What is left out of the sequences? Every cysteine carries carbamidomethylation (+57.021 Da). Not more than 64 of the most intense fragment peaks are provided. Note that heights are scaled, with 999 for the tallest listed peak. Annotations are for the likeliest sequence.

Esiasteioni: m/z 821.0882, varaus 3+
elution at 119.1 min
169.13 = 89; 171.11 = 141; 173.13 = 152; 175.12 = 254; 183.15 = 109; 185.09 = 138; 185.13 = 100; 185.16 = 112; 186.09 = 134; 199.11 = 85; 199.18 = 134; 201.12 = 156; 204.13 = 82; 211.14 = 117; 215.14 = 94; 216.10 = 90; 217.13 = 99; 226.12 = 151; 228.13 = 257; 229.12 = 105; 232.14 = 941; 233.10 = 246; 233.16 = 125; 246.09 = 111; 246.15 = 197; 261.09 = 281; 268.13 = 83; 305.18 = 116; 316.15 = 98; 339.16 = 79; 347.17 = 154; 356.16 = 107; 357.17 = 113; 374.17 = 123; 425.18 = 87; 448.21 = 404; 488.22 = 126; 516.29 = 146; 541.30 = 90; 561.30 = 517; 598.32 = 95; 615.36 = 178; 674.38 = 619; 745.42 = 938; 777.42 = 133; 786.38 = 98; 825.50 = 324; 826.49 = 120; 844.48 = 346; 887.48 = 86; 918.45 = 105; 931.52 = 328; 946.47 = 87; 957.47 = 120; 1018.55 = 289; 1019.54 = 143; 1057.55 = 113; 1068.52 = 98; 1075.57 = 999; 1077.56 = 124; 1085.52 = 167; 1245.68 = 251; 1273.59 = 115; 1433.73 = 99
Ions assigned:
175.12,y1+
232.14,y2+
347.17,y3+
448.21,y4+
561.30,y5+
674.38,y6+
745.42,y7+
844.48,y8+
931.52,y9+
1018.55,y10+
1075.57,y11+
1245.68,y13+
1433.73,y15+
261.09,b2+
374.17,b3+
488.22,b4+
957.47,b9+
1273.59,b13+
216.10,y4-NH3++
356.16,b3-H2O+
233.10,a2+
171.11,GL internal
185.13,AI internal
199.11,PT internal
215.14,IT internal
228.13,LN internal
246.09,GMG internal
541.30,PTSAIA internal
Putative peptide: EMLNPTSAIAGMGLGSSVALITDGR
ID confidence: 99%
Lower-ranked matches: nothing close
Mods: none
Theoretical neutral mass: 2460.2352 Da
Mass error: +3.1 ppm
Intensity explained: 65%
Observed mass: 2460.243 Da

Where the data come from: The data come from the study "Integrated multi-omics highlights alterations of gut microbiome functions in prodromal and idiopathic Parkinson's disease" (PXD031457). Experimental condition: organism: human gut metagenome; material: feces. The digesting enzyme was trypsin. Run on Q Exactive HF.